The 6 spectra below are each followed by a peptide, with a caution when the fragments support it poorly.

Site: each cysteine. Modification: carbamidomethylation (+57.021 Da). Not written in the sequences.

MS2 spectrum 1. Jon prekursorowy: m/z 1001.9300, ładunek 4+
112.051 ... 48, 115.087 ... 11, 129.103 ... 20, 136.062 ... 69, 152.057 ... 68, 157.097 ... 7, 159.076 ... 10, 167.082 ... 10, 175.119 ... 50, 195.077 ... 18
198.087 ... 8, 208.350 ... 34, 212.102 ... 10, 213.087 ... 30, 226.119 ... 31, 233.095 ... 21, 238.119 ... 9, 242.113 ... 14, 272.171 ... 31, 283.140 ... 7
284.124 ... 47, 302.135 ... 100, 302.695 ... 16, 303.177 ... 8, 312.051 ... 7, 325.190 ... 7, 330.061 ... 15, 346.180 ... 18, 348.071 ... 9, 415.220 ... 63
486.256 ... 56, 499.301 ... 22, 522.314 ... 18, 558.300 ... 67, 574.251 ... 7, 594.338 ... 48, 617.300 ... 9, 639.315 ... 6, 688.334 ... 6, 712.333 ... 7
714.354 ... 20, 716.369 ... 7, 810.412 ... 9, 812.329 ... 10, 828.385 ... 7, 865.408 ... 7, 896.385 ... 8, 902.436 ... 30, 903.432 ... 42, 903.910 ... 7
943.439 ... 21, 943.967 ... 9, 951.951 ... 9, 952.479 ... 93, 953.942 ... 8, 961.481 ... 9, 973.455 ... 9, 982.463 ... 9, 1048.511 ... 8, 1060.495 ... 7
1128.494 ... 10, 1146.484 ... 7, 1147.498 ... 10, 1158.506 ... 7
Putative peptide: [+42.0106]-STAIAMAAS[+79.9663]PAPHDRPNYGSDVSANTAASASTSS[+79.9663]PSAQR
Match confidence: low
Runners-up: [+42.0106]-STAIAMAAS[+79.9663]PAPHDRPNYGSDVSANTAASASTS[+79.9663]SPSAQR - very low
The doubt is over which residue is modified.
Ions assigned, assuming the first: y(1) at 175.119; b(2)-H2O at 213.087; b(3)-H2O at 284.124; b(3) at 302.135; y(2) at 303.177; b(4) at 415.220; b(5) at 486.256; y(5) at 558.300; b(6) at 617.300; b(7) at 688.334; y(7)-H3PO4 at 714.354; y(7) at 812.329; b(9)-H3PO4 at 828.385; y(9)-H3PO4 at 902.436; y(11)-H3PO4 at 1060.495; y(23)-NH3++ at 1146.484

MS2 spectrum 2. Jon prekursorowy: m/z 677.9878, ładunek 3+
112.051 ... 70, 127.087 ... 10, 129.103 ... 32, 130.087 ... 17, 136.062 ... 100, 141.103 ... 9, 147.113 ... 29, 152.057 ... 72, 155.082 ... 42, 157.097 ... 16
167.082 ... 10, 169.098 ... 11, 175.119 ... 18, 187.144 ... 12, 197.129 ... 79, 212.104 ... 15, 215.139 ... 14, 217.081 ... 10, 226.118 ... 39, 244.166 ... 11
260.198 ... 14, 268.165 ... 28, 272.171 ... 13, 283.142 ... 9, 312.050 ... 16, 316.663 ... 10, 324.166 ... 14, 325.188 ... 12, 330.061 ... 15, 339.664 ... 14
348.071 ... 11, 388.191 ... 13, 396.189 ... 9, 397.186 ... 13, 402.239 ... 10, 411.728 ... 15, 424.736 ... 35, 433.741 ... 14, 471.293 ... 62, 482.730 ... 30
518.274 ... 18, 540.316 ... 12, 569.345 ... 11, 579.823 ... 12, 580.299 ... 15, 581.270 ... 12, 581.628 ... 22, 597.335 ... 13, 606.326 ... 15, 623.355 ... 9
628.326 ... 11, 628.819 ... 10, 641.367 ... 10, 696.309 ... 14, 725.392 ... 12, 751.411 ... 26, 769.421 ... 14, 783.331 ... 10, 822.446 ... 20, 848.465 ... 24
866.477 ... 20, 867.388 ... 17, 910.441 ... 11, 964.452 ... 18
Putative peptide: LTAPGAGNGGGGASPGATS[+79.9663]PNLK
Match confidence: fairly high
Modified residues: phosphorylation on S19
Matched intensity: 38%
Cleavages seen: 6 of 22
Organism: Neurospora crassa
Residues the ladder does not order: L1-T2, A3-G12, A13-S14, P15-S19, P20-N21
Ions assigned: y(1)-H2O at 129.103; y(1)-NH3 at 130.087; y(1) at 147.113; a(2) at 187.144; b(2)-H2O at 197.129; b(2) at 215.139; int APG at 226.118; y(2) at 260.198; b(3)-H2O at 268.165; int PGAG at 283.142; int PNL at 325.188; int PGAGN at 397.186; y(9)-H3PO4++ at 433.741; y(4) at 471.293; y(9)++ at 482.730; y(5)-H3PO4 at 540.316; y(12)-H2O++ at 581.270; y(6)-H3PO4 at 641.367; y(8)-H3PO4 at 769.421; y(9)-H3PO4 at 866.477; b(12) at 910.441; y(9) at 964.452

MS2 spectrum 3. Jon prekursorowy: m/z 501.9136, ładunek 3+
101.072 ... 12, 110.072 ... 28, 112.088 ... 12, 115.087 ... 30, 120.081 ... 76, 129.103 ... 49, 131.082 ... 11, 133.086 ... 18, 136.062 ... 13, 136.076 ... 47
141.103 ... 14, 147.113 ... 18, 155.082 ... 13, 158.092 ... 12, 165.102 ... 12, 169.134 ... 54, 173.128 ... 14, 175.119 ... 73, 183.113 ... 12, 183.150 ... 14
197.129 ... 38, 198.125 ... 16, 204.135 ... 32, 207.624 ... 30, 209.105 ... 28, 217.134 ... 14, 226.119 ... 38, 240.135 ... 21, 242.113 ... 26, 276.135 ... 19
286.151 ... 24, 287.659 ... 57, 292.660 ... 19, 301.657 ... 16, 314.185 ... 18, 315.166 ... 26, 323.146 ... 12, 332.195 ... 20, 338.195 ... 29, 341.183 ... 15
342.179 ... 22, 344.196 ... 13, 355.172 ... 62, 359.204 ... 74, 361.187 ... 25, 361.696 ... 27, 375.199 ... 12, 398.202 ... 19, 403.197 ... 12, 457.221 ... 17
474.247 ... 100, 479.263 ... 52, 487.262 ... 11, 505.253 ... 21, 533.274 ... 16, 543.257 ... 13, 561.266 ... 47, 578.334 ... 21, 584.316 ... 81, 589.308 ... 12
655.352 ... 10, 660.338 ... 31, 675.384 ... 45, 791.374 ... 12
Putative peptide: S[+79.9663]ATVGYVAPVFQGK
Match confidence: medium
Runners-up: SAT[+79.9663]VGYVAPVFQGK - very low
The doubt is over which residue is modified.
Organism: Neurospora crassa
Ions assigned, assuming the first: Q immonium at 101.072; F immonium at 120.081; y(1)-H2O at 129.103; Y immonium at 136.076; y(1) at 147.113; y(2) at 204.135; y(4)++ at 240.135; b(3)-H3PO4 at 242.113; y(3)-H2O at 314.185; y(3)-NH3 at 315.166; y(3) at 332.195; y(6)++ at 338.195; b(4)-H3PO4 at 341.183; int PVF at 344.196; b(5)-H3PO4 at 398.202; y(4) at 479.263; b(6)-H3PO4 at 561.266; y(5) at 578.334; b(7)-H3PO4 at 660.338; y(6) at 675.384

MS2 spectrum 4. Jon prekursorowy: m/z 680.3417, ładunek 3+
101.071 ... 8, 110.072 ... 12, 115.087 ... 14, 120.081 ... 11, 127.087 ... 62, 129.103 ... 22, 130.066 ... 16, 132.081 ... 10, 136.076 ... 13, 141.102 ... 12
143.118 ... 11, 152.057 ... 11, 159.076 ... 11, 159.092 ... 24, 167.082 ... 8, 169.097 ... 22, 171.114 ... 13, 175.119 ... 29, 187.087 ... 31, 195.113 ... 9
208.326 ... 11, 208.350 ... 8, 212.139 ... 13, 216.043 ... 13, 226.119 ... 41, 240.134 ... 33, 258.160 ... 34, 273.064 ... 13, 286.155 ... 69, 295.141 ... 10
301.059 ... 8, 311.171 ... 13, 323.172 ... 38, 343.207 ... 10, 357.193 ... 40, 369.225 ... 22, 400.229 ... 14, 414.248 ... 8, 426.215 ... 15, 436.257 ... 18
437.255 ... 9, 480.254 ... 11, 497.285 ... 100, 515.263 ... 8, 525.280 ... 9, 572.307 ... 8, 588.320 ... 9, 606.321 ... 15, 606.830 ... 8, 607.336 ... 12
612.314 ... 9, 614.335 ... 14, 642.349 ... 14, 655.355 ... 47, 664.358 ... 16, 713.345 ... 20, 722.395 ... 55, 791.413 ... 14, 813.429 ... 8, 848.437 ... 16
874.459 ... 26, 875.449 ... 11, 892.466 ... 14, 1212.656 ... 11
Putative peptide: VWAVSAPPQLTS[+79.9663]PQPGPAR
Match confidence: fairly high
Modified residues: phosphorylation on S12
Matched intensity: 46%
Cleavages seen: 8 of 18
Organism: Neurospora crassa
Residues the ladder does not order: V1-W2, V4-A6, P7-S12, P13-Q14, P17-A18
Ions assigned: Q immonium at 101.071; W immonium at 159.092; y(1) at 175.119; int GPA at 226.119; a(2) at 258.160; b(2) at 286.155; int PPQ at 323.172; y(3) at 343.207; b(3) at 357.193; y(4) at 400.229; int PPQL at 436.257; y(5)-NH3 at 480.254; y(5) at 497.285; b(5)-H2O at 525.280; b(6) at 614.335; y(13)-H3PO4++ at 664.358; y(13)++ at 713.345; y(7) at 722.395; y(8)-H3PO4 at 791.413; y(9)-H3PO4 at 892.466

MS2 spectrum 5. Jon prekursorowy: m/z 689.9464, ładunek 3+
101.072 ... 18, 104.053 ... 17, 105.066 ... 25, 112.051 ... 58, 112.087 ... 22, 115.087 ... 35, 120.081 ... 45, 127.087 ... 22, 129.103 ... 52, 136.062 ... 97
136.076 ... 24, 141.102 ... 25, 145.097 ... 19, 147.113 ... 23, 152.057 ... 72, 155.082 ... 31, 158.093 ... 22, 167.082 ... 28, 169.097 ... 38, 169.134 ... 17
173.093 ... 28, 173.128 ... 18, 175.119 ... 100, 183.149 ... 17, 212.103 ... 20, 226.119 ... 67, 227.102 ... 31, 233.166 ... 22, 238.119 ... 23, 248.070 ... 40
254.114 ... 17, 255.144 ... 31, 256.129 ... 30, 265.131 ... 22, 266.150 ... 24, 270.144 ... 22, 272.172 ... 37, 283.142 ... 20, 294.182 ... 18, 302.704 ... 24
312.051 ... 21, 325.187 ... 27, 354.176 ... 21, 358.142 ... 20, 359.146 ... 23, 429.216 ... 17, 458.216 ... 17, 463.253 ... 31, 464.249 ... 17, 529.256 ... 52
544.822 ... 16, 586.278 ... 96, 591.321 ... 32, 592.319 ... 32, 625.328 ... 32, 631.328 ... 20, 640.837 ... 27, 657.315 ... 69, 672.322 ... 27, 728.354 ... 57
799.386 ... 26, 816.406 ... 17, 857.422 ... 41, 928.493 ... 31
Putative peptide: SCLTS[+79.9663]SSIT[+79.9663]ATAAAGPCPR
Match confidence: very low
Runners-up: SCLT[+79.9663]SSSIT[+79.9663]ATAAAGPCPR - very low; SCLTSSSIT[+79.9663]AT[+79.9663]AAAGPCPR - very low; SCLTSS[+79.9663]SIT[+79.9663]ATAAAGPCPR - very low
The doubt is over which residue is modified.
Ions assigned, assuming the first: R-NH3 immonium at 112.087; y(1)-NH3 at 158.093; y(1) at 175.119; int AGP at 226.119; b(2) at 248.070; y(2)-NH3 at 255.144; y(4)++ at 265.131; y(2) at 272.172; y(4) at 529.256; y(5) at 586.278; y(6) at 657.315; y(7) at 728.354; y(8) at 799.386

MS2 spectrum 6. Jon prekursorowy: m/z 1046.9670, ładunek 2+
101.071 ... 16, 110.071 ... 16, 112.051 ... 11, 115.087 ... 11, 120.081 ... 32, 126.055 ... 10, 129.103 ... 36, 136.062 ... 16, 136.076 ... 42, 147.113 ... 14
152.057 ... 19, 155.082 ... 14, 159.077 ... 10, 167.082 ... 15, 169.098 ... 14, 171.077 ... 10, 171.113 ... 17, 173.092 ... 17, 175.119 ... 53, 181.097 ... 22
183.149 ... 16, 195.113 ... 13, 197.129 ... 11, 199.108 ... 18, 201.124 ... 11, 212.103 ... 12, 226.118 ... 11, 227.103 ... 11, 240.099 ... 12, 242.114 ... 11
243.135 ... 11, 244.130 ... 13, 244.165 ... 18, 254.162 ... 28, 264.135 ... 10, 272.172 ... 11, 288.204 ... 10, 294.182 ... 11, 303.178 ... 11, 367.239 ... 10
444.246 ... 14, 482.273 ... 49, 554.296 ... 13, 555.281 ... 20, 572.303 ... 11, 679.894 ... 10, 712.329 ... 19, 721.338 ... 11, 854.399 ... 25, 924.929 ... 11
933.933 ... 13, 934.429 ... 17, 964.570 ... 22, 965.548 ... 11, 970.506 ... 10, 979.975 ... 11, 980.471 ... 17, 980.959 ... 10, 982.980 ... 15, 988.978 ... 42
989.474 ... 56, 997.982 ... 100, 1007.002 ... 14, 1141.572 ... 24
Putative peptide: RPLDESSS[+79.9663]PSRNDQPEAK
Match confidence: low
Runners-up: RPLDES[+79.9663]SSPSRNDQPEAK - very low; RPLDESS[+79.9663]SPSRNDQPEAK - very low
The doubt is over which residue is modified.
Organism: Neurospora crassa
Ions assigned, assuming the first: Q immonium at 101.071; y(1)-H2O at 129.103; y(1) at 147.113; y(2)-NH3 at 201.124; b(2) at 254.162; y(4) at 444.246; b(4) at 482.273; y(5)-H2O at 554.296; y(5)-NH3 at 555.281; y(5) at 572.303; b(13)-H3PO4++ at 712.329; b(8)-H3PO4 at 854.399; b(17)-H3PO4++ at 924.929; parent-H3PO4++ at 997.982; y(10) at 1141.572

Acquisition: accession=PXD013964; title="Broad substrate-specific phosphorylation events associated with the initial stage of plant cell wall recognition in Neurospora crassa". Organism(s): Neurospora crassa. Recorded for this sample: strain: FGSC 2489; genotype: wild type; medium: Vogel's salts, pre-grown on 2% sucrose; treatment: D-xylose; dose: 2 mM; time: 2 minute; extract: IMAC phosphopeptide enrichment. Cleaved with trypsin. For these measurements the instrument was Q Exactive.